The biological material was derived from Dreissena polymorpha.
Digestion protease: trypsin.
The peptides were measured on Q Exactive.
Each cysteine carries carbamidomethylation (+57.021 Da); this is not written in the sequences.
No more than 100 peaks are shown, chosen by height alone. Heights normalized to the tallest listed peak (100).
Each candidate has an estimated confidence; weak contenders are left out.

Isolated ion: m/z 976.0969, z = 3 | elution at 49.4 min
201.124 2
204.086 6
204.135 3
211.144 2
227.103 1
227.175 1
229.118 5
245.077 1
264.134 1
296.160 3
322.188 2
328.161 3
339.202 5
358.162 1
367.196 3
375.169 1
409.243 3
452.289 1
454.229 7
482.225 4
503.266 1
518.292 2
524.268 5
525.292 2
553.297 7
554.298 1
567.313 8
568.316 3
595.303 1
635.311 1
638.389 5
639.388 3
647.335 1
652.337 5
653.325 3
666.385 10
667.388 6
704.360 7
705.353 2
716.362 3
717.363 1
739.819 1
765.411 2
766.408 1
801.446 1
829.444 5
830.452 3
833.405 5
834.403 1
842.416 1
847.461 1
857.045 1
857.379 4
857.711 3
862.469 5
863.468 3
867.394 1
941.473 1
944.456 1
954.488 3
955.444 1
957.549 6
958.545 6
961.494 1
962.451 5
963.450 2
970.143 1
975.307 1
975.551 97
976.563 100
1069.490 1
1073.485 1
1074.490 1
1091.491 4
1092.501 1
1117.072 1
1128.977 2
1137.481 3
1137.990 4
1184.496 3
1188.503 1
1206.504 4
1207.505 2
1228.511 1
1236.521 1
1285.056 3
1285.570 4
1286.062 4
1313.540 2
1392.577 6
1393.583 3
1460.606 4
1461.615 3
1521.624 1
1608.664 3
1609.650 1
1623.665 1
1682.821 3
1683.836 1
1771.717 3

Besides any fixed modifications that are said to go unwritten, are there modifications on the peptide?
None to report.

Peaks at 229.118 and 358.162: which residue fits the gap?
The spacing comes out at 129.044. That corresponds to glutamate (E), residue mass 129.043.

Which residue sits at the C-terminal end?
Arginine (R)

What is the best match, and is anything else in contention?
{"IDEPPTPYNKYSEGEDEEEGETLER": "secure"}

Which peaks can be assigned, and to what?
[(201.124, "a2+"), (229.118, "b2+"), (296.160, "int PPT"), (358.162, "b3+"), (375.169, "int PYN"), (518.292, "y4+"), (635.311, "b6-H2O+"), (647.335, "y5+"), (653.325, "b6+"), (704.360, "y6+"), (833.405, "y7+"), (834.403, "y7+ iso1"), (857.045, "y22+++"), (857.379, "y22+++ iso1"), (857.711, "y22+++ iso2"), (962.451, "y8+"), (963.450, "y8+ iso1"), (1073.485, "y9-H2O+"), (1074.490, "y9-H2O+ iso1"), (1091.491, "y9+"), (1092.501, "y9+ iso1"), (1128.977, "y19-NH3++"), (1137.481, "y19++"), (1137.990, "y19++ iso1"), (1188.503, "y10-H2O+"), (1206.504, "y10+"), (1207.505, "y10+ iso1"), (1236.521, "y21++"), (1285.056, "y22++"), (1392.577, "y12+"), (1393.583, "y12+ iso1"), (1521.624, "y13+"), (1608.664, "y14+"), (1771.717, "y15+")]